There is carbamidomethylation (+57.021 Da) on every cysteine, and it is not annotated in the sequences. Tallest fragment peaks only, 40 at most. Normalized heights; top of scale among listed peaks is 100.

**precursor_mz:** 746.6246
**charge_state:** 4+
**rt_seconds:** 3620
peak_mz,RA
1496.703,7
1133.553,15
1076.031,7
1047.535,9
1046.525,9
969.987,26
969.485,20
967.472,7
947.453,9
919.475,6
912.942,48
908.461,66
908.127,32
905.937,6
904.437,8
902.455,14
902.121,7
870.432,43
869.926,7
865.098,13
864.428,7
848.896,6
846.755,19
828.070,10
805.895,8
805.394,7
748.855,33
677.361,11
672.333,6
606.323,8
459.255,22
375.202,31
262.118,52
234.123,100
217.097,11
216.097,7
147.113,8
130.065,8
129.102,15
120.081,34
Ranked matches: unknown

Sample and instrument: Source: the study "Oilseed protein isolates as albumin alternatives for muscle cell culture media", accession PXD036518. The sample: organism: Glycine max; material: soybean protein isolate; extract: alkaline extraction, acid precipitation, soluble at pH 7.2, ultrafiltration 3 kDa. Proteins were cut into peptides with trypsin. The instrument in this experiment was Orbitrap Exploris 480; ions were fragmented by HCD.